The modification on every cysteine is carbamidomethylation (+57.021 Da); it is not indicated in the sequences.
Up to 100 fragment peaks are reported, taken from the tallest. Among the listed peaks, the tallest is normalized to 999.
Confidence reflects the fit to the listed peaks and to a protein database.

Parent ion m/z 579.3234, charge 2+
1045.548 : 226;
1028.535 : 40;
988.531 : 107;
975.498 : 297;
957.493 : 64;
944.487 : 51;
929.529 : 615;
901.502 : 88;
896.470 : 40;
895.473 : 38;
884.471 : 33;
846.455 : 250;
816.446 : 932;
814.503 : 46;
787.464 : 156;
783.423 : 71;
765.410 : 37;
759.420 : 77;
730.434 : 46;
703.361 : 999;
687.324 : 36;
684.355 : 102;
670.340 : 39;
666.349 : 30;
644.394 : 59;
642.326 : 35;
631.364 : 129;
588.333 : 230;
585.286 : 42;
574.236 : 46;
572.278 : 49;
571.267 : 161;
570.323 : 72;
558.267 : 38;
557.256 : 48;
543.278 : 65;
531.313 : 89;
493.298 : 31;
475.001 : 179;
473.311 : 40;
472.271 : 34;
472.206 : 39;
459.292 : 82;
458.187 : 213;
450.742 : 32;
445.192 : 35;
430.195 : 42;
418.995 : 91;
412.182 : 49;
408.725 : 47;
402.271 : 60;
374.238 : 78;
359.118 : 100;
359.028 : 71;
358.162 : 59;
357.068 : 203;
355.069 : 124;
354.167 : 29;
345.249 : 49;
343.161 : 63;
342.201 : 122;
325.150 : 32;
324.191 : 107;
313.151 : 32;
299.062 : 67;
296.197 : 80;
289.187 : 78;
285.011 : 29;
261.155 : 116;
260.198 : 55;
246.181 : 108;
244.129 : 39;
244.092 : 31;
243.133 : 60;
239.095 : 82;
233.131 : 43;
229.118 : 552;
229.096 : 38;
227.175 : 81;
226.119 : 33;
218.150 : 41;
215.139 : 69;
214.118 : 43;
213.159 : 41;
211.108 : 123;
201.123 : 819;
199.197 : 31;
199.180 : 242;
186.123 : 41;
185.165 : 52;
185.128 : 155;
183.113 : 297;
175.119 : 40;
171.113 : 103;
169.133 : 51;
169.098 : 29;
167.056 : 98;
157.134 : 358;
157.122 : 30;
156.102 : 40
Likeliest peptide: EVIIDENVVK
P(correct): 0.99
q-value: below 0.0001 | Protein: ATP-dependent Clp protease ATP-binding subunit ClpX (clpX, O67356) | Organism: Aquifex aeolicus | Residues the ladder does not order: E1-V2, V9-K10
Fragment ions: VI-CO internal (185.17); NV-CO internal (186.12); II-CO internal (199.18); a2+ (201.12); b2-H2O+ (211.11); VI internal (213.16); NV internal (214.12); II internal (227.18); b2+ (229.12); EN internal (244.09); y2+ (246.18); b3-H2O+ (324.19); ENV-H2O internal (325.15); b3+ (342.20); ENV internal (343.16); y3+ (345.25); IDE internal (358.16); DEN internal (359.12); y7++ (408.73); DENV internal (458.19); y4+ (459.29); IDEN internal (472.21); y5+ (588.33); y6+ (703.36); y7+ (816.45); y8+ (929.53)
Apparently also in the isolation window: ALESDIEIAAK (2+, m/z 580.31): b2+ (185.13); y2+ (218.15); y3+ (289.19); y4+ (402.27); y5+ (531.31); y6+ (644.39); y7+ (759.42); y8+ (846.46); y9+ (975.50)

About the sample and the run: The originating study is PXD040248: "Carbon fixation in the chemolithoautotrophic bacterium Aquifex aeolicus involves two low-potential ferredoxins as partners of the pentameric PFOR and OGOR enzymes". The specimen is from Aquifex aeolicus. Sample details: strain: VF5; material: cells; medium: SME mineral medium with thiosulfate under H2/CO2; time: late exponential phase; extract: total protein extract (5% SDS), S-Trap digestion. Enzymatic digestion was performed using trypsin. For these measurements the instrument was Q Exactive and fragmentation was done by HCD.